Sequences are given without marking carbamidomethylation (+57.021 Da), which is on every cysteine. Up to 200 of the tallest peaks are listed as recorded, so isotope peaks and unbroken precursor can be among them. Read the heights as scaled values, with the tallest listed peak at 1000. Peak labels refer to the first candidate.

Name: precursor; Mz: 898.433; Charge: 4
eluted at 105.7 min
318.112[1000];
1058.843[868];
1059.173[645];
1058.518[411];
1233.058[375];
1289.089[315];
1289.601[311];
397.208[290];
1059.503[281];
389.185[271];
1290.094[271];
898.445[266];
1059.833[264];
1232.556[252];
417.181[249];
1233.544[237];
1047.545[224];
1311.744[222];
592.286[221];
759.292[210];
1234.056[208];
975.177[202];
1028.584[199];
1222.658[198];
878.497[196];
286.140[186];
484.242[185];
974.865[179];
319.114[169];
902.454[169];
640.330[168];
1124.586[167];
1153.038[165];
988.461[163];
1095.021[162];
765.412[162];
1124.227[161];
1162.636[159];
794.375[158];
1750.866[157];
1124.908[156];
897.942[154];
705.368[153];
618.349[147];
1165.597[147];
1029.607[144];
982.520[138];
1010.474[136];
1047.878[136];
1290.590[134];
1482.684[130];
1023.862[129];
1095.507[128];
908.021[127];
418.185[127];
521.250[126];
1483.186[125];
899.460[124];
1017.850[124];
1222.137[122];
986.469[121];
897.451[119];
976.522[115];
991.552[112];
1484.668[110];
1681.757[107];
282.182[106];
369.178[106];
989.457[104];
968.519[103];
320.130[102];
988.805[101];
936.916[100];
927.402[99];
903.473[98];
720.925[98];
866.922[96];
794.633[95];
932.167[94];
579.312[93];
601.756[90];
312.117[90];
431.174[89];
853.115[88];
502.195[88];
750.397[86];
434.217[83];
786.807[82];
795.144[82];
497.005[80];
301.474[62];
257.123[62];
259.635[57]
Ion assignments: 318.112 = b3, 1058.518 = y19-NH3²⁺, 389.185 = a4, 417.181 = b4, 319.114 = b3 M+1, 1153.038 = y21²⁺, 1010.474 = y18²⁺, 1482.684 = y27²⁺, 1095.507 = y20²⁺, 418.185 = b4 M+1, 1483.186 = y27²⁺ M+1, 903.473 = y9, 866.922 = y15²⁺
Likeliest peptide: MGEVPLADSILCDGLTDAFHNYHMGITAEN(+0.98)VAK
ID confidence: more likely than not
Other candidates: MGEVPLADSILCDGLTDAFHN(+0.98)YHMGITAENVAK - less likely
The peaks do not settle the modification site.
Measured neutral mass: 3589.703 Da

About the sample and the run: Organism: Mus musculus. Sample conditions: material: brain tryptic digest; dose: 100 ng peptide injected. Proteins were digested with trypsin. Instrument and fragmentation method: Q Exactive, HCD.